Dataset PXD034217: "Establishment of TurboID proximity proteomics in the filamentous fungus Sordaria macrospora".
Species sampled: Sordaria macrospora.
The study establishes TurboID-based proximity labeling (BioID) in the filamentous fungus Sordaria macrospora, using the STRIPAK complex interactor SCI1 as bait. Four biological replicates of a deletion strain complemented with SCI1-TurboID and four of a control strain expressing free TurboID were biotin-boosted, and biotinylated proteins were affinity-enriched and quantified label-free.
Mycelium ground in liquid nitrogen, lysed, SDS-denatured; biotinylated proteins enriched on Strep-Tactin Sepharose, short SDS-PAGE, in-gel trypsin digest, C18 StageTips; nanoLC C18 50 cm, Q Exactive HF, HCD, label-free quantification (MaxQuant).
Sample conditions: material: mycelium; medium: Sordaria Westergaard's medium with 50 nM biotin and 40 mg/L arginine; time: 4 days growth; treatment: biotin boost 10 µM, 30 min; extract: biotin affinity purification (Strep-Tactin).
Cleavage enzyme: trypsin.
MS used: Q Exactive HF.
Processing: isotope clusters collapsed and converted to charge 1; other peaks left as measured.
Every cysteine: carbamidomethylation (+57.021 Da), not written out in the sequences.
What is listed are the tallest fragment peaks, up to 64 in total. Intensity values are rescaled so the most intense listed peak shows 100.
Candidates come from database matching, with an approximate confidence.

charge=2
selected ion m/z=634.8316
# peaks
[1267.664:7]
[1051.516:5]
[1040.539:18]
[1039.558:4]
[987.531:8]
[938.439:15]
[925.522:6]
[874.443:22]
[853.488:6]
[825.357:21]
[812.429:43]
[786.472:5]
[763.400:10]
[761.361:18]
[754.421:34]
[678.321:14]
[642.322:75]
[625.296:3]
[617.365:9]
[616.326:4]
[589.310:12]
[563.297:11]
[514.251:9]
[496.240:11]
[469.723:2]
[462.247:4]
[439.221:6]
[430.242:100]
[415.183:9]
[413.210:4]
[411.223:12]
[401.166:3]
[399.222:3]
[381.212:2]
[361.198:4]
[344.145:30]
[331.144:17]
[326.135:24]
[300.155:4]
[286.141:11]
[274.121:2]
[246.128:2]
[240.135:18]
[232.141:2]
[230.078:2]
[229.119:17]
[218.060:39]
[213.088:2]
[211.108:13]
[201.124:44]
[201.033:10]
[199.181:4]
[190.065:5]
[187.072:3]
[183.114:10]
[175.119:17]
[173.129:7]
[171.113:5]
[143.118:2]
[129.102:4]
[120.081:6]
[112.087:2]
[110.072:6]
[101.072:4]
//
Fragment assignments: 175.119: y1 +R, 232.141: y2 +G, 430.242: y4 +PT, 642.322: y6 +PD, 812.429: y8 +GI, 1040.539: y10 +DI, 229.119: b2 +EV, 344.145: b3 +D, 514.251: b5 +IG, 625.296: y6-NH3, 211.108: b2-H2O, 326.135: b3-H2O, 439.221: b4-H2O, 496.240: b5-H2O, 201.124: a2, 143.118: int(IG-CO), 171.113: int(IG), 213.088: int(PD), 286.141: int(DIG), 399.222: int(DIGI), 112.087: Imm-R-NH3
Match: EVDIGIPDPTGR, 0.99
Modifications: none
Chemical formula: C54H89N15O20
Cleavages seen: 8 of 11
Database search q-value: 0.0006
Protein: CDC48 protein (SMACR_00109, A0A8S8ZNS3)
Precursor neutral mass: 1267.649 Da
Order taken from the database: E1-V2, P7-D8, P9-T10